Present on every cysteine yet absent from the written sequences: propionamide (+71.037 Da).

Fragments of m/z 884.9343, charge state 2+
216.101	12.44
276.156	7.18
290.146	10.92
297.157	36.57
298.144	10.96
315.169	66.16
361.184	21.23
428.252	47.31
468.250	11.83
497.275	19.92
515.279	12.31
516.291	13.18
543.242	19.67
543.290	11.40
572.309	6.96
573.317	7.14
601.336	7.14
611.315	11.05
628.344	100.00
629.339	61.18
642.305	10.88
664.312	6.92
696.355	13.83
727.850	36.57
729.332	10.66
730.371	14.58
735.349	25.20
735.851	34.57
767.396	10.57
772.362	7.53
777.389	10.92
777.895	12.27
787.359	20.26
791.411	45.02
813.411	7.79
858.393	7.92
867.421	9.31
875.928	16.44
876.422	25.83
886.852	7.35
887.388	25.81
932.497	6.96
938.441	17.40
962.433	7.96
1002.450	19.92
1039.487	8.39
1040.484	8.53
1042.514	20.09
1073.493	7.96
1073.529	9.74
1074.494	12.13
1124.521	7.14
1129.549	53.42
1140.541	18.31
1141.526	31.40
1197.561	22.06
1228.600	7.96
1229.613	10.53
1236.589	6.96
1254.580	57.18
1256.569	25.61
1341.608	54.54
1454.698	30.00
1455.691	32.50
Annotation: 290.146 y2; 361.184 y3; 628.344 y6; 791.411 y7; 938.441 y8; 1039.487 y9; 1140.541 y10; 1197.561 y11; 1254.580 y12; 1341.608 y13; 1454.698 y14; 727.850 y14 2+; 777.389 y15 2+; 216.101 b2; 315.169 b3; 428.252 b4; 515.279 b5; 572.309 b6; 730.371 b8; 1141.526 b11; 1236.589 y12-H2O; 297.157 b3-H2O; 298.144 b3-NH3; 497.275 b5-H2O; 611.315 b7-H2O; 813.411 b9-H2O; 875.928 prec-H2O 2+; 876.422 prec-NH3 2+; 777.895 y15 2+ isotope; 1040.484 y9 isotope; 1455.691 y14 isotope
First choice: NTVLSGGTTM[Oxidation]YPGIADR, 0.99
Intensity explained: 61%
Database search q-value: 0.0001
Precursor neutral mass: 1767.854 Da
Cleavage: one end was not made by the enzyme

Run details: Sample organism: Homo sapiens. Cleaved with trypsin. MS instrument: timsTOF Pro.